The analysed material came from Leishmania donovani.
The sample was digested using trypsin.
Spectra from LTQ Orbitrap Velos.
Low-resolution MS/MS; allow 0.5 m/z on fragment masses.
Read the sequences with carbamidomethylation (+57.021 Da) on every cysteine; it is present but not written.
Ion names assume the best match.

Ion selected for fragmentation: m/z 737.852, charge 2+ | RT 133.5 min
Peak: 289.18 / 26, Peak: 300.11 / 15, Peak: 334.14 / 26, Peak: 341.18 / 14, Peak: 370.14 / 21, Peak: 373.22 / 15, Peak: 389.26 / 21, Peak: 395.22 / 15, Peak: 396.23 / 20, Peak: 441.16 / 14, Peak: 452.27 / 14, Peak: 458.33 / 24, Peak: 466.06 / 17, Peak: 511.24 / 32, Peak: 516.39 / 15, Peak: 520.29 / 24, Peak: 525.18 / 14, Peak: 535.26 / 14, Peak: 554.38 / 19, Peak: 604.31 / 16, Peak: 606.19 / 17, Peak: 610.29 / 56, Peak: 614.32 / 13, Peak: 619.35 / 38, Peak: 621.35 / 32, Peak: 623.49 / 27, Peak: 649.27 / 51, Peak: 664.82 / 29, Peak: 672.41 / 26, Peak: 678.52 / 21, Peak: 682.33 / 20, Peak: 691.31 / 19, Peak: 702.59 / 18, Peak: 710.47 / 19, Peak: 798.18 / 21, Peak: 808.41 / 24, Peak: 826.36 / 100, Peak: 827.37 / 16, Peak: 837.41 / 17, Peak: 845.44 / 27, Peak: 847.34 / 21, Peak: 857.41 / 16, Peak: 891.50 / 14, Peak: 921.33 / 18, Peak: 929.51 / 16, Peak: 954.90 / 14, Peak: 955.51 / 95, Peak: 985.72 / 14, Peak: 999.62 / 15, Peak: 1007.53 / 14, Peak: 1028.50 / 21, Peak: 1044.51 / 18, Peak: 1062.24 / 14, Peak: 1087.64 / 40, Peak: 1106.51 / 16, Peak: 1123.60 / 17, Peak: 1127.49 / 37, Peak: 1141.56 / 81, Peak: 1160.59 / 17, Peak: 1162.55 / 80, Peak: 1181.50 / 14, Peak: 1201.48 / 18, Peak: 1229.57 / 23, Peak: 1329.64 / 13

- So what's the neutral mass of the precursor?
  Neutral mass: 1473.689 Da; formula: (m/z − 1.00728) × 2.

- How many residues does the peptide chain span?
  The peptide is 13 residues long.

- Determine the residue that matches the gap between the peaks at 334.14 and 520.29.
  The observed gap, 186.15, agrees with the residue mass of tryptophan (W), 186.08.

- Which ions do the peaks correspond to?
  395.22 [y3 +TFK], 452.27 [y4 +G], 610.29 [y6 +GT], 370.14 [y7^2+ +E], 826.36 [y8 +S], 955.51 [y9 +E], 1141.56 [y10 +W], 334.14 [b3 +GYL], 520.29 [b4 +W], 649.27 [b5 +E], 1181.50 [b11], 535.26 [y5-18], 808.41 [y8-18], 847.34 [b7-18], 621.35 [a5], 827.37 [y8 isotope]

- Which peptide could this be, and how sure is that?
  GYLWESEGTGTFK
Reliability: 99%